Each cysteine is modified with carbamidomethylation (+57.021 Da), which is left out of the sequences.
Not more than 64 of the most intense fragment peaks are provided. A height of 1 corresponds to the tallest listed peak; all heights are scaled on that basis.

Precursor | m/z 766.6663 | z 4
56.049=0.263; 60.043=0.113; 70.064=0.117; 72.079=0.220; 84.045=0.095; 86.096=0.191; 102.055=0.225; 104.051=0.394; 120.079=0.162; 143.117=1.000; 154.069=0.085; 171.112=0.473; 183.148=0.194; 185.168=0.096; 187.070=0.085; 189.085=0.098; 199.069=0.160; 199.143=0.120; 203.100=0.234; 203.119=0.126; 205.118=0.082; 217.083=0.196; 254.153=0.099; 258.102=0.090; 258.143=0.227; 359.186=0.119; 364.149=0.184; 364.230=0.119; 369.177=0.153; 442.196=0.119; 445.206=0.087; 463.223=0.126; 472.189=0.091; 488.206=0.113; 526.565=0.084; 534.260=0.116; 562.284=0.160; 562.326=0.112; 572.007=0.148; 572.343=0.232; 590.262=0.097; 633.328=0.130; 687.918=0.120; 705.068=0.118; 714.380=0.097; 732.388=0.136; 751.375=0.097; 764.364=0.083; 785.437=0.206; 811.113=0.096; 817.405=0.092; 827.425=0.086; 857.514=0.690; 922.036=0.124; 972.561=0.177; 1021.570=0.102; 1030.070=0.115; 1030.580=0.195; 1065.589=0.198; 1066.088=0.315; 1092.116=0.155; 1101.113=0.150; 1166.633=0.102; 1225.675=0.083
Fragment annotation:
* 785.437 = y7
* 687.918 = y12++
* 857.514 = y15++ +PLE
* 572.007 = y15+++
* 922.036 = y16++ +E
* 972.561 = y17++ +T
* 1030.070 = y18++ +D
* 1065.589 = y19++ +A
* 1101.113 = y20++ +A
* 1166.633 = y21++ +M
* 811.113 = y22+++ +V
* 171.112 = b2 +GI
* 258.143 = b3 +S
* 534.260 = b5 +EF
* 633.328 = b6 +V
* 732.388 = b7 +V
* 1021.570 = y18-NH3++
* 1092.116 = y20-H2O++
* 369.177 = b4-H2O
* 714.380 = b7-H2O
* 143.117 = a2
* 187.070 = AD internal
* 199.143 = VV internal
* 217.083 = SE internal
* 364.149 = SEF internal
* 463.223 = SEFV internal
* 60.043 = Imm-S
* 70.064 = Imm-P
* 72.079 = Imm-V
* 84.045 = Imm-E-H2O
* 86.096 = Imm-L/I
* 102.055 = Imm-E
* 104.051 = Imm-M
* 120.079 = Imm-F
* 572.343 = y15+++ 13C
* 1030.580 = y18++ 13C
* 1066.088 = y19++ 13C
Suggested sequence: GISEFVVMAADTEPLEILLHLPLLAEDK, 0.90
Elemental formula: C140H227N31O43S
Share of listed intensity explained: 71%
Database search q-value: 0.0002
Protein: NHP2-like protein 1 (L484_020742, W9QUF8)
Measured neutral mass: 3062.636 Da

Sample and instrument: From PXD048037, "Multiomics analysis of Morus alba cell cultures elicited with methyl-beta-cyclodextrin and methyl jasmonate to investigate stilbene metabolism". organism=Morus alba. Sample details: material: suspension culture cells; extract: total protein, phenol extraction, tryptic digest; treatment: control (unelicited); time: 24 h. The digest was prepared with trypsin. These are CID spectra acquired on 6550 iFunnel Q-TOF LC/MS.